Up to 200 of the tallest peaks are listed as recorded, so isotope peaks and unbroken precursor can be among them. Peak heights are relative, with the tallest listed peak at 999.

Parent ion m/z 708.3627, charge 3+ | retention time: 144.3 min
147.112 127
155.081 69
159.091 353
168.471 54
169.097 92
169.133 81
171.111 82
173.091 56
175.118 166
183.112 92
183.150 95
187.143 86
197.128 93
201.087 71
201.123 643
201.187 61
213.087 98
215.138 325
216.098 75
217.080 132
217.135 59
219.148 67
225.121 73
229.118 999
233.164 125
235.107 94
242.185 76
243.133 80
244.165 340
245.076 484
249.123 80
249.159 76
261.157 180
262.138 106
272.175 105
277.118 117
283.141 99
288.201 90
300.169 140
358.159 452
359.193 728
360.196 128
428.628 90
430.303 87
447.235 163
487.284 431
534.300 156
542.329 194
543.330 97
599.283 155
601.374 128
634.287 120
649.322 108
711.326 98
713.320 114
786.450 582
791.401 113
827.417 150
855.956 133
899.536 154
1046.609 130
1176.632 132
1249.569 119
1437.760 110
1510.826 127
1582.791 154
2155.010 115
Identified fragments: y1 +K = 147.112, y2 +D = 262.138, y3 +P = 359.193, y4 +K = 487.284, y6 +WL = 786.450, y7 +L = 899.536, y8 +F = 1046.609, y11 +DFE = 1437.760, y13++ +GS = 791.401, b2 +LD = 229.118, b3 +E = 358.159, a2 = 201.123, int PD = 213.087, int EL-CO = 215.138, int AGS = 216.098, int DE-CO = 217.080, int EL-H2O = 225.121, int FL-CO = 233.164, int LK = 242.185, int EL = 243.133, int DE = 245.076, int FE-CO = 249.123, int FL = 261.157, int LW-CO = 272.175, int FE = 277.118, int LW = 300.169, int FLW = 447.235, imm W = 159.091, y3 isotope = 360.196
Peptide: LDELAGSDFEFLWLKPDK
Est. probability: 0.99
Modified residues: none
Elemental formula: C100H147N21O30
Precursor error: +1.9 ppm
Bond coverage: 11 of 17
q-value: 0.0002
Neutral mass: 2122.066 Da

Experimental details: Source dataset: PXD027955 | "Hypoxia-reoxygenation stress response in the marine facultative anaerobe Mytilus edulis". In terms of species, the sample is from Mytilus edulis. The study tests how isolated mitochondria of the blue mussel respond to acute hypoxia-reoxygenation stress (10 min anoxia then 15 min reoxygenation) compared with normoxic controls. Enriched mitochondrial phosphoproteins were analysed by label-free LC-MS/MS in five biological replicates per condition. The sample: material: digestive gland mitochondria; extract: phosphoprotein enrichment; treatment: normoxic control. The digest was prepared with trypsin. Data acquired on Q Exactive.